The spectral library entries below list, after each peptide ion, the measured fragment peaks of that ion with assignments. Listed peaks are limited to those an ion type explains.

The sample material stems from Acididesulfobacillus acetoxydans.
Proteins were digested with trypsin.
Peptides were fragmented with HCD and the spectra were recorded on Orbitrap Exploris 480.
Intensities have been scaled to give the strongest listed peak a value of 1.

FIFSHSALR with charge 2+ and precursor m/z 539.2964
#1 110.072,0.22 H immonium
#2 120.082,0.67 F immonium
#3 129.113,0.09 R immonium
#4 175.120,0.30 y1
#5 233.166,0.57 a2
#6 261.163,0.23 b2
#7 292.170,0.20 y5^2+
#8 409.223,0.34 y7^2+
#9 446.273,0.13 y4
#10 530.787,0.13 precursor-NH3^2+
#11 583.334,0.21 y5
#12 670.371,0.33 y6
#13 817.438,1.00 y7
Assignment confidence: 0.98

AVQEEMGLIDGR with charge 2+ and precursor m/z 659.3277
#1 101.072,0.42 Q immonium
#2 143.119,0.70 a2
#3 171.114,0.39 b2
#4 175.120,0.44 y1
#5 232.143,0.57 y2
#6 299.175,0.20 b3
#7 347.169,0.28 y3
#8 460.253,0.45 y4
#9 565.270,0.73 y10-H2O^2+
#10 573.339,0.17 y5
#11 630.360,0.90 y6
#12 761.403,0.90 y7
#13 890.444,0.80 y8
#14 1019.490,1.00 y9
#15 1130.521,0.27 y10-NH3
#16 1147.549,0.41 y10
Assignment confidence: 0.99

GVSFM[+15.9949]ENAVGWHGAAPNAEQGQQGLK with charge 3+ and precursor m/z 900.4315
#1 110.072,0.29 H immonium
#2 120.081,0.28 F immonium
#3 129.103,1.00 a2
#4 157.097,0.35 b2
#5 244.130,0.24 b3
#6 277.084,0.23 int(M[+15.9949]E)
#7 585.301,0.44 y11^2+
#8 630.357,0.29 y6
#9 656.326,0.53 y13^2+
#10 753.379,0.42 y15^2+
#11 758.411,0.38 y7
#12 846.416,0.22 y16^2+
#13 874.938,0.61 y17^2+
#14 887.459,0.27 y8
#15 924.455,0.32 y18^2+
#16 924.965,0.42 y18^2+ isotope
#17 958.508,0.19 y9
#18 959.979,0.20 y19^2+
#19 960.485,0.38 y19^2+ isotope
#20 1017.003,0.41 y20^2+
#21 1072.533,0.25 y10
#22 1073.013,0.23 y21-NH3^2+
#23 1081.527,0.64 y21^2+
#24 1123.046,0.42 y22-CH4SO^2+
#25 1155.052,0.62 y22^2+
#26 1169.596,1.00 y11
#27 1240.618,0.51 y12
#28 1368.706,0.44 y14
#29 1505.749,0.17 y15
#30 1506.743,0.18 y15 isotope
Assignment confidence: 0.99